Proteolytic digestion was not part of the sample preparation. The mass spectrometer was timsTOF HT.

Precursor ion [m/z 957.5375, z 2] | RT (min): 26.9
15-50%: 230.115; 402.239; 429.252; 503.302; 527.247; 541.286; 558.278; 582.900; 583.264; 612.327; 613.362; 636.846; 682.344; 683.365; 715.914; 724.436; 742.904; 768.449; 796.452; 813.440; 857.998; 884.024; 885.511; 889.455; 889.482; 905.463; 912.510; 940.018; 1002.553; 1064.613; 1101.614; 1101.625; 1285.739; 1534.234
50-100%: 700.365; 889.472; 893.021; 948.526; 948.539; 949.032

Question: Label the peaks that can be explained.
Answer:
503.302	y4
889.472	y8
1002.553	y9
1101.625	y10
1285.739	y12
893.021	y17^2
558.278	b5
700.365	b7
813.440	b8
912.510	b9
884.024	b17^2
682.344	b7-H2O
1064.613	b11-H2O
948.526	parent-H2O^2
949.032	parent-NH3^2
230.115	int TQ

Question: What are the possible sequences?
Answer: EAKTQAALVLGSLEARKE (99%)